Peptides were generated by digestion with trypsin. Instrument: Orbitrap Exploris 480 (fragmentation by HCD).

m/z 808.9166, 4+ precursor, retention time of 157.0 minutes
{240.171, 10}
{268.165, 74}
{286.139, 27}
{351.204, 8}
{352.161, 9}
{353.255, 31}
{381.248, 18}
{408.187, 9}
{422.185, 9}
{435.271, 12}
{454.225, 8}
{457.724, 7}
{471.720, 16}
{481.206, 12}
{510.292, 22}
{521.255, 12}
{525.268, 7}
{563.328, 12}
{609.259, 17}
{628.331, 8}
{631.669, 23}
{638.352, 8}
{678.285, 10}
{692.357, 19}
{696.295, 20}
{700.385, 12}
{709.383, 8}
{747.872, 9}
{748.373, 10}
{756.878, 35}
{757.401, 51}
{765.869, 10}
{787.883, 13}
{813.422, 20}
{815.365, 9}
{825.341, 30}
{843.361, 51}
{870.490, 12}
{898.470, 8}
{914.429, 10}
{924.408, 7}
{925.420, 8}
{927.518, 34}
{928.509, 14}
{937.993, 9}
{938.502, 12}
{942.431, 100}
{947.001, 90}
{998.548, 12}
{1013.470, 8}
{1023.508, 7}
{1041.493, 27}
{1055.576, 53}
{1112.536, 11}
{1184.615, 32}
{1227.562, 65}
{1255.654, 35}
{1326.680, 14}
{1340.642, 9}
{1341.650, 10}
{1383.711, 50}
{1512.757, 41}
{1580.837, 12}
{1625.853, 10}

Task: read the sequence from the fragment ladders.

Converting the precursor at m/z 808.9166 (4+) to neutral mass gives 3231.637 Da.

Beginning at water plus a proton (19.018), read the y ions from the C-terminus:
y 435.271: +416.253 = a gap (residues unknown)
y 563.328: +128.057 = Q
y 700.385: +137.057 = H
y 757.401: +57.016 = G
y 870.490: +113.089 = L/I
y 927.518: +57.028 = G
y 998.548: +71.030 = A
y 1055.576: +57.028 = G
y 1184.615: +129.039 = E
y 1255.654: +71.039 = A
y 1326.680: +71.026 = A
y 1383.711: +57.031 = G
y 1512.757: +129.046 = E
y 1625.853: +113.096 = L/I
MH+ - last y ion: 1606.79 = a gap (residues unknown)

From the N-terminus, the b series, with one proton (1.007) as its origin:
b 352.161: +351.154 = a gap (residues unknown)
b 481.206: +129.045 = E
b 609.259: +128.053 = Q
b 696.295: +87.036 = S
b 843.361: +147.066 = F
b 942.431: +99.070 = V
b 1041.493: +99.062 = V
b 1112.536: +71.043 = A
b 1227.562: +115.026 = D
b 1340.642: +113.080 = L/I

Given the precursor mass, the b ion at 1340.642 and the y ion at 1625.853 break bonds that are 267.16 apart: a gap (residues unknown)

From these steps alone: <gap 351.154>EQSFVVADL<gap 267.16>LEGAAEGAGLGHQ<gap 416.253>. Each L may be isoleucine.

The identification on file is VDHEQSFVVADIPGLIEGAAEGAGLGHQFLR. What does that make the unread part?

351.154: VDH, 351.154 by calculation
267.16: PGL, 267.158 by calculation
416.253: FLR, 416.254 by calculation
Its calculated mass is 3231.631 Da, and the precursor gives 3231.637.

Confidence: near certain
Identified fragments:
* 268.165 = internal-IPG
* 286.139 = internal-VAD
* 352.161 = b3
* 381.248 = internal-IPGL
* 422.185 = b7^2
* 435.271 = y3
* 471.720 = b8^2
* 481.206 = b4
* 510.292 = internal-PGLIE
* 521.255 = b9^2
* 563.328 = y4
* 609.259 = b5
* 628.331 = y12^2
* 631.669 = y19^3
* 678.285 = b6-H2O
* 692.357 = y14^2
* 696.295 = b6
* 700.385 = y5
* 747.872 = b14^2
* 748.373 = y15-NH3^2
* 756.878 = y15^2
* 757.401 = y6
* 813.422 = y16^2
* 815.365 = a7
* 825.341 = b7-H2O
* 843.361 = b7
* 870.490 = y7
* 898.470 = y18^2
* 914.429 = a8
* 924.408 = b8-H2O
* 925.420 = b8-NH3
* 927.518 = y8
* 937.993 = y19-H2O^2
* 938.502 = y19-NH3^2
* 942.431 = b8
* 947.001 = y19^2
* 998.548 = y9
* 1041.493 = b9
* 1055.576 = y10
* 1112.536 = b10
* 1184.615 = y11
* 1227.562 = b11
* 1255.654 = y12
* 1326.680 = y13
* 1340.642 = b12
* 1341.650 = b12 iso1
* 1383.711 = y14
* 1512.757 = y15
* 1625.853 = y16